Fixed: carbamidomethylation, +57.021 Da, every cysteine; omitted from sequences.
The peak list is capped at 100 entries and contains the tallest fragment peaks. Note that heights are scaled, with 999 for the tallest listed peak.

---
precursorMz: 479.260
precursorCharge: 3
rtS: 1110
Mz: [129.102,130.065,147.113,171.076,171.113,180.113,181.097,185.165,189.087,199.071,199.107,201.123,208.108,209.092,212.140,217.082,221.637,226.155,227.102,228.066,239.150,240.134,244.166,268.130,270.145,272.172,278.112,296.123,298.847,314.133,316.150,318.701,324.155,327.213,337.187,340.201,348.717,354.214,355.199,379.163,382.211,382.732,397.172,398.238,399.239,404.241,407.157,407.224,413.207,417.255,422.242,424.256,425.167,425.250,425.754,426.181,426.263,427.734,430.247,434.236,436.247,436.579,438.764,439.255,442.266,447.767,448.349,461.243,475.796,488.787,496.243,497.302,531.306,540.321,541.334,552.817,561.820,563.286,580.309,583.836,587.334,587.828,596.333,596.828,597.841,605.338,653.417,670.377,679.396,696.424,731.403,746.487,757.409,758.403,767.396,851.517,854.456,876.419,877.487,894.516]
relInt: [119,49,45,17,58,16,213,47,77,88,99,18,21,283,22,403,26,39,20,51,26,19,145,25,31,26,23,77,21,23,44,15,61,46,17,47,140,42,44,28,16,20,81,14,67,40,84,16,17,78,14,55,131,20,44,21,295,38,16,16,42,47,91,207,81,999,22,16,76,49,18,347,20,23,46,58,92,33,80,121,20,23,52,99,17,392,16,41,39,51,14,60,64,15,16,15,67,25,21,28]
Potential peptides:
1. EPSEVPTPK[Carbamyl]RPR	0.85
Mods: carbamylation on K9; Monoisotopic mass: 1434.7579 Da; Bonds covered: 8 of 11; Observed mass: 1434.758 Da; Residues whose order the peaks leave open: P8-R10, P11-R12
Peak identities:
- 272.172: y2
- 696.424: y5
- 348.717: y5(2+)
- 399.239: y6(2+)
- 894.516: y7
- 447.767: y7(2+)
- 497.302: y8(2+)
- 561.820: y9(2+)
- 605.338: y10(2+)
- 436.247: y11(3+)
- 227.102: b2
- 314.133: b3
- 679.396: y5-17
- 340.201: y5-17(2+)
- 438.764: y7-18(2+)
- 439.255: y7-17(2+)
- 488.787: y8-17(2+)
- 552.817: y9-18(2+)
- 596.333: y10-18(2+)
- 596.828: y10-17(2+)
- 209.092: b2-18
- 296.123: b3-18
- 425.167: b4-18
- 496.243: b9-17(2+)
- 199.107: a2
- 189.087: int. SE-28
- 199.071: int. SE-18
- 217.082: int. SE
- 316.150: int. SEV
- 436.579: y11(3+) 13C

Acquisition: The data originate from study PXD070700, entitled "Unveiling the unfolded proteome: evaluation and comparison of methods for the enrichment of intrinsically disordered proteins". Material from Homo sapiens was analysed. The sample: strain: MDA-MB-231; material: cells; health: breast adenocarcinoma; medium: DMEM with 10% fetal bovine serum; extract: perchloric acid extraction (5%). The proteins underwent trypsin digestion. MS instrument: Orbitrap Exploris 240 | fragmentation: HCD.